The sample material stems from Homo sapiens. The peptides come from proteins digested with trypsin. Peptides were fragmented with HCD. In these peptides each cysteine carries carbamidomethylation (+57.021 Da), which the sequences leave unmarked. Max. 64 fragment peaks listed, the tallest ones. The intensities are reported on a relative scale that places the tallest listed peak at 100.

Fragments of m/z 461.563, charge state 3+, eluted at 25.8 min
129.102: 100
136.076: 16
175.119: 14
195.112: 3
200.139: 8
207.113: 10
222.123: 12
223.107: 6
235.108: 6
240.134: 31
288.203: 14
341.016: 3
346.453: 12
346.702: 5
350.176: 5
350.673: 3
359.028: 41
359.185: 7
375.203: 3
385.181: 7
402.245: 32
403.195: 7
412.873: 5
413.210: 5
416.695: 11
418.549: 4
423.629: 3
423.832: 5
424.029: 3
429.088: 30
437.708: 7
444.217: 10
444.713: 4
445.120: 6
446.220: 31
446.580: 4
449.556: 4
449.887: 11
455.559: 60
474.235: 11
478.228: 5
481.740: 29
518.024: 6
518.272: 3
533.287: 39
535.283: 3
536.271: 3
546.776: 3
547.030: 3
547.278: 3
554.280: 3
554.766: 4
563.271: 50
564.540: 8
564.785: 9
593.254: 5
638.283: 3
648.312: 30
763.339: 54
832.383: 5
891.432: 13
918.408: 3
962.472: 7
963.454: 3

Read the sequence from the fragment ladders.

For precursor m/z 461.563 and charge 3+: neutral mass 1381.667 Da.

Reading from the C-terminal end, the y series starts at water plus a proton (19.018):
y1 175.119: +156.101 = R
y2 288.203: +113.084 = L/I
y3 402.245: +114.042 = N
y4 533.287: +131.042 = M
y5 648.312: +115.025 = D
y6 763.339: +115.027 = D
y7 891.432: +128.093 = K
y8 962.472: +71.040 = A
MH+ minus the last y ion: 420.20 = unidentified residues

So far the sequence reads [420.20]AKDDMNLR, with masses in place of the unread parts. Read L as L or I.

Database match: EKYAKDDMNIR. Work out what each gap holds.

420.20 = EKY (calculated 420.201)
The peptide's calculated mass is 1381.666 Da.

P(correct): 99%
Peak labels: 136.076 is imm. Y, 175.119 is y1, 200.139 is int. AK, 207.113 is int. YA-CO, 235.108 is int. YA, 240.134 is b2-H2O, 288.203 is y2, 359.185 is b6-H2O^2, 402.245 is y3, 403.195 is b3-H2O, 416.695 is b7-H2O^2, 418.549 is y10^3, 437.708 is y7-NH3^2, 446.220 is y7^2, 455.559 is parent-H2O^3, 474.235 is b4-H2O, 478.228 is int. YAKD, 481.740 is y8^2, 533.287 is y4, 563.271 is y9^2, 648.312 is y5, 763.339 is y6, 832.383 is b7-H2O, 891.432 is y7, 962.472 is y8